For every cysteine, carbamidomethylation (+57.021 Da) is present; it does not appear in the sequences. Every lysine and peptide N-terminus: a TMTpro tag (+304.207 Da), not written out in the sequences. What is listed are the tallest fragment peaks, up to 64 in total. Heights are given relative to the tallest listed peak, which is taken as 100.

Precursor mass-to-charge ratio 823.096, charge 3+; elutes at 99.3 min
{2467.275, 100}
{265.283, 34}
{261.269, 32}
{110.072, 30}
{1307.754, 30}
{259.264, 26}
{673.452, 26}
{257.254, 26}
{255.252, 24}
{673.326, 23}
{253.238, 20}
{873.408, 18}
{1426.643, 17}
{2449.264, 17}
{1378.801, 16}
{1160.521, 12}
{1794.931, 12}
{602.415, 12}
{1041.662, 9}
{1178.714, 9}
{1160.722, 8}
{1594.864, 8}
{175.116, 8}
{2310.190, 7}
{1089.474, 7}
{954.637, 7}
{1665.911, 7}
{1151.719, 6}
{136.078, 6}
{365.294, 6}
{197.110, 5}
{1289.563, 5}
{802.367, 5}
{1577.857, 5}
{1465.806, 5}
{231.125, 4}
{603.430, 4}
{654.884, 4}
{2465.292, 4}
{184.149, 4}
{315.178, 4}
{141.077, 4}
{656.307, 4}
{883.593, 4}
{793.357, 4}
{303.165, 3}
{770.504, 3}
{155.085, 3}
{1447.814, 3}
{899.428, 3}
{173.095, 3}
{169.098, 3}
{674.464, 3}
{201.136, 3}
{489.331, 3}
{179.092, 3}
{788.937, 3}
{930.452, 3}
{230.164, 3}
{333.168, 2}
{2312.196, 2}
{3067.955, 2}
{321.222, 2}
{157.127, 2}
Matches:
1) ALLAPLASHEASEAEPGSQER 99%
Modified residues: only the fixed ones; Elemental formula: C99[13C]7H172N28[15N]2O37; Theoretical neutral mass: 2466.2675 Da; Matched intensity: 58%; Bonds covered: 15 of 20; Protein match: Kinesin light chain (Klc2, G3I2F0); Protein positions: 37-57; Taxon: Cricetulus griseus; Measured neutral mass: 2466.266 Da; Order taken from the database: A1-L2, P16-E20
Explained peaks:
{2467.275, 100} [parent]
{265.283, 34} [?]
{261.269, 32} [?]
{110.072, 30} [imm. H]
{1307.754, 30} [b10]
{259.264, 26} [?]
{673.452, 26} [b4]
{257.254, 26} [?]
{255.252, 24} [?]
{673.326, 23} [y6]
{253.238, 20} [?]
{873.408, 18} [y8]
{1426.643, 17} [y13]
{2449.264, 17} [?]
{1378.801, 16} [b11]
{1160.521, 12} [y11]
{1794.931, 12} [b15]
{602.415, 12} [b3]
{1041.662, 9} [b8]
{1178.714, 9} [b9]
{1160.722, 8} [b9-H2O]
{1594.864, 8} [b13]
{175.116, 8} [y1]
{2310.190, 7} [?]
{1089.474, 7} [y10]
{954.637, 7} [b7]
{1665.911, 7} [b14]
{1151.719, 6} [?]
{136.078, 6} [?]
{365.294, 6} [?]
{197.110, 5} [?]
{1289.563, 5} [y12]
{802.367, 5} [y7]
{1577.857, 5} [?]
{1465.806, 5} [b12]
{231.125, 4} [?]
{603.430, 4} [?]
{654.884, 4} [?]
{2465.292, 4} [?]
{184.149, 4} [?]
{315.178, 4} [?]
{141.077, 4} [?]
{656.307, 4} [y6-NH3]
{883.593, 4} [b6]
{793.357, 4} [?]
{303.165, 3} [?]
{770.504, 3} [b5]
{155.085, 3} [?]
{1447.814, 3} [b12-H2O]
{899.428, 3} [?]
{173.095, 3} [?]
{169.098, 3} [internal-AP]
{674.464, 3} [?]
{201.136, 3} [?]
{489.331, 3} [b2]
{179.092, 3} [?]
{788.937, 3} [b13-H2O^2]
{930.452, 3} [?]
{230.164, 3} [?]
{333.168, 2} [?]
{2312.196, 2} [?]
{3067.955, 2} [?]
{321.222, 2} [?]
{157.127, 2} [?]

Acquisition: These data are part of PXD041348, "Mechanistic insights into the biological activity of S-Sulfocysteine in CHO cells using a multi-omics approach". The biological material was derived from Cricetulus griseus. Experimental condition: run type: fraction series; strain: CHO-K1 GS; material: cells; extract: tryptic peptides, high pH reversed-phase fraction; fraction: fraction 2. Digest: trypsin. The mass spectrometer was timsTOF Pro.